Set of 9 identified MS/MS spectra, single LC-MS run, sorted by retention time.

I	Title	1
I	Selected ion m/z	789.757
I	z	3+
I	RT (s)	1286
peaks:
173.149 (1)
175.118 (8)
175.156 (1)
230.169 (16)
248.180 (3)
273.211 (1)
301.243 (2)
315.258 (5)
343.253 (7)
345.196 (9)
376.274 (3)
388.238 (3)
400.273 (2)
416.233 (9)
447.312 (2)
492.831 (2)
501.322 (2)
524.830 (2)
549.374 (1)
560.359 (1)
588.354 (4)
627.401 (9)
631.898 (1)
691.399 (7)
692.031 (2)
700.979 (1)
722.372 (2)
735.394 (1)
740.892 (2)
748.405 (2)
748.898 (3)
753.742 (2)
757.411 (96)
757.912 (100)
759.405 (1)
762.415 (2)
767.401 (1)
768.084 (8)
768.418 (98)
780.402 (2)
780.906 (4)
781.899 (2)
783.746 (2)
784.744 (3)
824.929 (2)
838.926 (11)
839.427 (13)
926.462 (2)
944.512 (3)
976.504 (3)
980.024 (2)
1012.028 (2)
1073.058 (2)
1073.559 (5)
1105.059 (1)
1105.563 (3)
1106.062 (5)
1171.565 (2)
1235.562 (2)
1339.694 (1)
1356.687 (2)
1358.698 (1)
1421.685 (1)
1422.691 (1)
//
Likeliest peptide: (tmt)-DAPC(cam)C(cam)GGSATIK(tmt)PM(ox)AK(tmt), probable, 90%
Modifications: a TMT 6/10/11-plex tag on the N-terminus, carbamidomethylation on C4, carbamidomethylation on C5, a TMT 6/10/11-plex tag on K12, oxidation on M14 and a TMT 6/10/11-plex tag on K16 | Formula: C91[13C]12H174N23[15N]3O30S3 | Matched intensity: 39% | Bond coverage: 7 of 15 | Observed mass: 2366.249 Da
Peak annotations: 230.169 [tag ion]; 345.196 [b1]; 376.274 [y1]; 388.238 [a2]; 416.233 [b2]; 447.312 [y2]; 492.831 [y5-CH4SO 2+]; 524.830 [y5 2+]; 627.401 [y4-CH4SO]; 631.898 [y7 2+]; 691.399 [y4]; 768.418 [parent-CH4SO 3+]; 783.746 [parent-H2O 3+]; 838.926 [b12 2+]; 839.427 [b12 2+ M+1]; 944.512 [y14-CH4SO 2+]; 976.504 [y14 2+]; 980.024 [y15-CH4SO 2+]; 1012.028 [y15 2+]

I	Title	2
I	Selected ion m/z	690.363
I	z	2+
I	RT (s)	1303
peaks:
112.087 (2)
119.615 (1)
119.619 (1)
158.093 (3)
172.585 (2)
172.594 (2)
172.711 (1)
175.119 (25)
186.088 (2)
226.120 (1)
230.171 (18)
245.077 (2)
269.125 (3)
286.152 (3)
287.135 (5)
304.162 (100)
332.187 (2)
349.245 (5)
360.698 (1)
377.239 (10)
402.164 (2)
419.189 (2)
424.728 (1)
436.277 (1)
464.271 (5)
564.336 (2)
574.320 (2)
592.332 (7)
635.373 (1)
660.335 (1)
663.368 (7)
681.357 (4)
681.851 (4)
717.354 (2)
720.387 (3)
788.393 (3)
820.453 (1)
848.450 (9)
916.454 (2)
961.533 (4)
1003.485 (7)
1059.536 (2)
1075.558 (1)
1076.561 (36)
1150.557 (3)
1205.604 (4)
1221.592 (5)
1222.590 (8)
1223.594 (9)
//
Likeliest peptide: (tmt)-FSQAGQLDER, secure, 99%
Modifications: a TMT 6/10/11-plex tag on the N-terminus | Formula: C56[13C]4H95N16[15N]O20 | Matched intensity: 87% | Bond coverage: 9 of 9 | Observed mass: 1378.711 Da
Peak annotations: 112.087 [imm(R-NH3)]; 158.093 [y1-NH3]; 175.119 [y1]; 186.088 [int. GQ]; 230.171 [tag ion]; 245.077 [int. DE]; 286.152 [y2-H2O]; 287.135 [y2-NH3]; 304.162 [y2]; 349.245 [a1]; 377.239 [b1]; 402.164 [y3-NH3]; 419.189 [y3]; 436.277 [a2]; 464.271 [b2]; 564.336 [a3]; 574.320 [b3-H2O]; 592.332 [b3]; 635.373 [a4]; 660.335 [y5]; 663.368 [b4]; 681.357 [parent-H2O 2+]; 681.851 [parent-NH3 2+]; 717.354 [y6]; 720.387 [b5]; 788.393 [y7]; 820.453 [a6]; 848.450 [b6]; 916.454 [y8]; 961.533 [b7]; 1003.485 [y9]; 1059.536 [b8-NH3]; 1076.561 [b8]; 1205.604 [b9]

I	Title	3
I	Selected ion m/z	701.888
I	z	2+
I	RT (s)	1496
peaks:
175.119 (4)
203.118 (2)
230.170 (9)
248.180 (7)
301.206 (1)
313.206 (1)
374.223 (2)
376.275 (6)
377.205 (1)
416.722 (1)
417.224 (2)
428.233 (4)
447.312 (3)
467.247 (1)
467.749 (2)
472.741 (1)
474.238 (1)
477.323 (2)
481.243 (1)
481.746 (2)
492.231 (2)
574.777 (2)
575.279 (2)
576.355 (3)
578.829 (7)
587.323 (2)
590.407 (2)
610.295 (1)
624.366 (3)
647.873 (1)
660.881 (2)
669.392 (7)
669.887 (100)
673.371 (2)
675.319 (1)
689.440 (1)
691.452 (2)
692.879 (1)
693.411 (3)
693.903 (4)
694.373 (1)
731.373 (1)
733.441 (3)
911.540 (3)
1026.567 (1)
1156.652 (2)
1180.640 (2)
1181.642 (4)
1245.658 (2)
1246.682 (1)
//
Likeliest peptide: (tmt)-M(ox)DGYTLTK(tmt), probable, 90%
Modifications: a TMT 6/10/11-plex tag on the N-terminus, oxidation on M1 and a TMT 6/10/11-plex tag on K8 | Formula: C56[13C]8H105N11[15N]2O19S | Matched intensity: 60% | Bond coverage: 6 of 7 | Protein match: Chemotaxis protein CheV (DQK91_09895, A0A6P1ZGT1) | Observed mass: 1401.761 Da
Peak annotations: 230.170 [tag ion]; 376.275 [y1]; 377.205 [b1]; 428.233 [b2-CH4SO]; 477.323 [y2]; 492.231 [b2]; 590.407 [y3]; 669.887 [parent-CH4SO 2+]; 691.452 [y4]; 692.879 [parent-H2O 2+]; 911.540 [y6]; 1026.567 [y7]

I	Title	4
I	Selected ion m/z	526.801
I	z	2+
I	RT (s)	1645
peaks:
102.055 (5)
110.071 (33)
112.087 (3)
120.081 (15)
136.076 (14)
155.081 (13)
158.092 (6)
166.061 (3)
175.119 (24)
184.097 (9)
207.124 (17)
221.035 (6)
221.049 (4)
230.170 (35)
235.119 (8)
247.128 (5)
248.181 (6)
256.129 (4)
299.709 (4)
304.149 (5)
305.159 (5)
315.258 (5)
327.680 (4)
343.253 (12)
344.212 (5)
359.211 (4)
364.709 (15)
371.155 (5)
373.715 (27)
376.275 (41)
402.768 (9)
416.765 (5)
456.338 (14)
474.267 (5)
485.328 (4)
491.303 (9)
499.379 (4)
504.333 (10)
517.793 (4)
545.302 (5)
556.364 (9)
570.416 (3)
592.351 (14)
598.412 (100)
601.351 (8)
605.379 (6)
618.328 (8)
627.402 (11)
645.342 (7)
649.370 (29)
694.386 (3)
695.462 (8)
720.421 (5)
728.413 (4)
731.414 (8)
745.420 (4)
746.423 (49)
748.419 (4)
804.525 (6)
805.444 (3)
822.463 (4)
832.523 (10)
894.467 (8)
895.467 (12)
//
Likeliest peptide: (tmt)-EATSLFR, probable, 90%
Modifications: a TMT 6/10/11-plex tag on the N-terminus | Formula: C44[13C]4H78N11[15N]O14 | Matched intensity: 16% | Bond coverage: 4 of 6 | Observed mass: 1051.587 Da
Peak annotations: 102.055 [imm(E)]; 112.087 [imm(R-NH3)]; 120.081 [imm(F)]; 158.092 [y1-NH3]; 175.119 [y1]; 230.170 [tag ion]; 305.159 [y2-NH3]; 359.211 [b1]; 517.793 [parent-H2O 2+]; 618.328 [b4]; 694.386 [y6]; 731.414 [b5]
Apparently also in the isolation window: (tmt)-LLAAPHPGTDK(tmt) [z=3] - 376.275 [y1]; 456.338 [b2]; 491.303 [y2]; 592.351 [y3]; 598.412 [b4]; 649.370 [y4]; 695.462 [b5]; 746.423 [y5]; 832.523 [b6]

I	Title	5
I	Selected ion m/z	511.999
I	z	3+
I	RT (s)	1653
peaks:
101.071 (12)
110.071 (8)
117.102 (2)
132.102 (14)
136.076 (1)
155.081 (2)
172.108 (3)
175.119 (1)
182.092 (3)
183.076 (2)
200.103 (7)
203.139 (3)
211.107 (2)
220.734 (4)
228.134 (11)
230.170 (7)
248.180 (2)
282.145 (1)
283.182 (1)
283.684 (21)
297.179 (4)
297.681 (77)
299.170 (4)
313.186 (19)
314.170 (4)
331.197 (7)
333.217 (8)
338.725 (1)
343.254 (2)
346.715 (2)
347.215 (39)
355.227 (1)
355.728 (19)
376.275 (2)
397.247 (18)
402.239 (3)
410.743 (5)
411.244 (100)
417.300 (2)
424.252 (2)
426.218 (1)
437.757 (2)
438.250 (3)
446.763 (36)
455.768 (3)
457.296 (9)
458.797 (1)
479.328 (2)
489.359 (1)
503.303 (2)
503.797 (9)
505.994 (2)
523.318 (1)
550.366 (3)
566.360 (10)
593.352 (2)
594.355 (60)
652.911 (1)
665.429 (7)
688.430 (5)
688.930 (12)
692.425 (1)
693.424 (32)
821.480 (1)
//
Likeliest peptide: (tmt)-SK(tmt)LEELK(tmt), probable, 90%
Modifications: a TMT 6/10/11-plex tag on the N-terminus, a TMT 6/10/11-plex tag on K2 and a TMT 6/10/11-plex tag on K7 | Formula: C61[13C]12H127N12[15N]3O19 | Matched intensity: 2% | Bond coverage: 3 of 6 | Protein match: Uncharacterized protein (E8L03_09015, A0ABX6NEM5) | Observed mass: 1532.975 Da
Peak annotations: 230.170 [tag ion]; 376.275 [y1]; 458.797 [b4 2+]; 489.359 [y2]; 505.994 [parent-H2O 3+]; 523.318 [b5 2+]

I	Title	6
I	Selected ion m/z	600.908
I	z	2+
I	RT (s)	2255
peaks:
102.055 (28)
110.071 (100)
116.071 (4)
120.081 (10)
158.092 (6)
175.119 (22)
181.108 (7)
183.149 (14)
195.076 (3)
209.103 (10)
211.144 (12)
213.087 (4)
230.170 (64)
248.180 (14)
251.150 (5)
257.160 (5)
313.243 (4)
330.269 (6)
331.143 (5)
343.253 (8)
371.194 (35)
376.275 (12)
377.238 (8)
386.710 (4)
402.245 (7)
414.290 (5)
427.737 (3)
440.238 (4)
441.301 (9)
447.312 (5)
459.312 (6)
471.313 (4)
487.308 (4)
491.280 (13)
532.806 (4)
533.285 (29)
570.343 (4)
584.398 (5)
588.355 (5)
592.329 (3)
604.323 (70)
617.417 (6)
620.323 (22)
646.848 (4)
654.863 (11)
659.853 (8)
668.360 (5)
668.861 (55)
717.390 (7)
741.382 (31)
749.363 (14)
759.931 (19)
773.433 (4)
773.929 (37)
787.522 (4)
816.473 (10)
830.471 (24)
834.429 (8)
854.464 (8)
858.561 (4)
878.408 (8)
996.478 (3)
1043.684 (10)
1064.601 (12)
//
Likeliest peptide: (tmt)-LAGIAVAK(tmt), probable, 90%
Modifications: a TMT 6/10/11-plex tag on the N-terminus and a TMT 6/10/11-plex tag on K8 | Formula: C50[13C]8H103N11[15N]2O13 | Matched intensity: 13% | Bond coverage: 6 of 7 | Observed mass: 1199.801 Da
Peak annotations: 230.170 [tag ion]; 343.253 [b1]; 376.275 [y1]; 414.290 [b2]; 447.312 [y2]; 471.313 [b3]; 584.398 [b4]; 617.417 [y4]; 787.522 [y6]; 858.561 [y7]
Apparently also in the isolation window: (tmt)-FNEEETK(tmt)PLLHAMQVR [z=4] - 175.119 [y1]; 402.245 [y3]; 491.280 [b2]; 533.285 [y4]; 604.323 [y5]; 620.323 [b3]; 741.382 [y6]; 749.363 [b4]; 854.464 [y7]; 878.408 [b5]; 1064.601 [y9]

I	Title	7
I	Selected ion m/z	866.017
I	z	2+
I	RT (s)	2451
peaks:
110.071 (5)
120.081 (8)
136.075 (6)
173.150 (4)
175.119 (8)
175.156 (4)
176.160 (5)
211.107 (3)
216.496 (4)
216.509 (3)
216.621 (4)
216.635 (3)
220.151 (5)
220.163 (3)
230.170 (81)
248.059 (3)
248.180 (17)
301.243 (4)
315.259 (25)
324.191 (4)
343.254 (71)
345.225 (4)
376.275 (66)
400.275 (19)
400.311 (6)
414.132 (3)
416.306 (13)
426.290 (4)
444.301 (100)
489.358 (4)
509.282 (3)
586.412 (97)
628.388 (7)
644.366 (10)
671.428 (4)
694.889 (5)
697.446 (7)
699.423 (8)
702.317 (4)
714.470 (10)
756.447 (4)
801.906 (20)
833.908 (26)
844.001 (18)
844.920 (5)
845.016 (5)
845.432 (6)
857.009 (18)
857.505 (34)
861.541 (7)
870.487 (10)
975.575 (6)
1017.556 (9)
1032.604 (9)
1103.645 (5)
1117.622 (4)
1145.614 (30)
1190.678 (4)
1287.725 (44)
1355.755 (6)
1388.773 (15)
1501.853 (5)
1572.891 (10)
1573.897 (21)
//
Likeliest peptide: (tmt)-LTPSAGNFQPLK(tmt), secure, 99%
Modifications: a TMT 6/10/11-plex tag on the N-terminus and a TMT 6/10/11-plex tag on K12 | Formula: C74[13C]8H133N17[15N]2O21 | Matched intensity: 75% | Bond coverage: 11 of 11 | Protein match: Nitroreductase (DQK91_11950, A0A6P1ZFG6) | Observed mass: 1730.019 Da
Peak annotations: 120.081 [imm(F)]; 230.170 [tag ion]; 315.259 [a1]; 343.254 [b1]; 376.275 [y1]; 416.306 [a2]; 426.290 [b2-H2O]; 444.301 [b2]; 489.358 [y2]; 586.412 [y3]; 628.388 [b4]; 644.366 [y10 2+]; 671.428 [a5]; 694.889 [y11 2+]; 697.446 [y4-NH3]; 699.423 [b5]; 714.470 [y4]; 756.447 [b6]; 857.009 [parent-H2O 2+]; 857.505 [parent-NH3 2+]; 861.541 [y5]; 870.487 [b7]; 975.575 [y6]; 1017.556 [b8]; 1032.604 [y7]; 1103.645 [y8]; 1117.622 [a9]; 1145.614 [b9]; 1190.678 [y9]; 1287.725 [y10]; 1355.755 [b11]; 1388.773 [y11]

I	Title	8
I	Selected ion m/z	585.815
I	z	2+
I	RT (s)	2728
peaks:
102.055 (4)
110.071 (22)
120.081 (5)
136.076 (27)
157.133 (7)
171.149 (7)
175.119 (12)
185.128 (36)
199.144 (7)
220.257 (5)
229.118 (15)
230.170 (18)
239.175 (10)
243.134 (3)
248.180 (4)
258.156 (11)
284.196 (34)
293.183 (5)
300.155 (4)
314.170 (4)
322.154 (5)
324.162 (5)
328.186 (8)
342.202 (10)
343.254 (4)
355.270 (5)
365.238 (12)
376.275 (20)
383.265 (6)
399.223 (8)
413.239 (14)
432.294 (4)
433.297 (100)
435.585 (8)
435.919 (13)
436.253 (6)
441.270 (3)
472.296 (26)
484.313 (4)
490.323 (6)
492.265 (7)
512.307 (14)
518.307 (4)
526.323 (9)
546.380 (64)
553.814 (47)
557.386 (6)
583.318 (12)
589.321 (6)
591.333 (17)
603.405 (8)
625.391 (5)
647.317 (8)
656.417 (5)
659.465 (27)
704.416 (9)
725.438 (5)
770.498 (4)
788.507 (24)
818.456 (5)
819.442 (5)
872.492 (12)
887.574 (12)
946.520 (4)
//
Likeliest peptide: (tmt)-LMDFIM(ox)R, probable, 90%
Modifications: a TMT 6/10/11-plex tag on the N-terminus and oxidation on M6 | Formula: C49[13C]4H88N11[15N]O13S2 | Matched intensity: 14% | Bond coverage: 4 of 6 | Protein match: HyaD/HybD family hydrogenase maturation endopeptidase (hybD, A0A6P1ZK69) | Observed mass: 1169.615 Da
Peak annotations: 120.081 [imm(F)]; 175.119 [y1]; 230.170 [tag ion]; 258.156 [y2-CH4SO]; 322.154 [y2]; 343.254 [b1]; 518.307 [y4-CH4SO]; 553.814 [parent-CH4SO 2+]; 589.321 [b3]
Apparently also in the isolation window: (tmt)-DFVINAGYPLDM(ox)R [z=3] - 492.265 [b2]; 591.333 [b3]; 647.317 [y5]; 704.416 [b4]; 818.456 [b5]; 946.520 [b7]

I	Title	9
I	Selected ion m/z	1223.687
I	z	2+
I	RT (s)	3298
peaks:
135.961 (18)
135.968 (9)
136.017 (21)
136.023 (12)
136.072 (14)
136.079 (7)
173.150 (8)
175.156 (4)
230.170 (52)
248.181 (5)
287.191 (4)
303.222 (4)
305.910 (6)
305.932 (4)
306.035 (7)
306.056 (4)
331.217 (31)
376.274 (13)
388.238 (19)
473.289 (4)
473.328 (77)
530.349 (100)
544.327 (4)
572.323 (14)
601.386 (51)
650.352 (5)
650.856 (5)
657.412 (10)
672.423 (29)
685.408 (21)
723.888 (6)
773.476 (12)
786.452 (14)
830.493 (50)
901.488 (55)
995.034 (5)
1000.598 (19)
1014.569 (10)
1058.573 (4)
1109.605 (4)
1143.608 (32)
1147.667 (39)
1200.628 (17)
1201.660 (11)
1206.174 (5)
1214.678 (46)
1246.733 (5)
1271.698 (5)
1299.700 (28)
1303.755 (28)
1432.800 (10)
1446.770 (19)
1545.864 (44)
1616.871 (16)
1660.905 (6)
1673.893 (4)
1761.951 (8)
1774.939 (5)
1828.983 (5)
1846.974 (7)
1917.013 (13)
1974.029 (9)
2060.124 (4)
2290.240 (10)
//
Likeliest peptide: (tmt)-TGPSLTDLEGVFVAGTAAGPK(tmt), secure, 99%
Modifications: a TMT 6/10/11-plex tag on the N-terminus and a TMT 6/10/11-plex tag on K21 | Formula: C104[13C]8H182N24[15N]2O34 | Matched intensity: 79% | Bond coverage: 18 of 20 | Protein match: CoB--CoM heterodisulfide reductase iron-sulfur subunit A family protein (DQK91_16370, A0A6P1ZHA7) | Observed mass: 2445.359 Da
Peak annotations: 230.170 [tag ion]; 303.222 [a1]; 331.217 [b1]; 376.274 [y1]; 388.238 [b2]; 473.328 [y2]; 530.349 [y3]; 544.327 [a4]; 572.323 [b4]; 601.386 [y4]; 657.412 [a5]; 672.423 [y5]; 685.408 [b5]; 773.476 [y6]; 786.452 [b6]; 830.493 [y7]; 901.488 [b7]; 1000.598 [y9]; 1014.569 [b8]; 1058.573 [y20 2+]; 1143.608 [b9]; 1147.667 [y10]; 1200.628 [b10]; 1214.678 [parent-H2O 2+]; 1246.733 [y11]; 1271.698 [a11]; 1299.700 [b11]; 1303.755 [y12]; 1432.800 [y13]; 1446.770 [b12]; 1616.871 [b14]; 1660.905 [y15]; 1673.893 [b15]; 1761.951 [y16]; 1774.939 [b16]; 1917.013 [b18]; 1974.029 [b19]

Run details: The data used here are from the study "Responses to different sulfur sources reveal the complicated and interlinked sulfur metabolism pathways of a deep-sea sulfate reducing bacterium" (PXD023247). The material is from Oceanidesulfovibrio marinus. The sample: run type: fraction series; strain: CS1; material: cells. Digestion of the proteins employed trypsin. Instrument = Q Exactive Plus; fragmentation = HCD.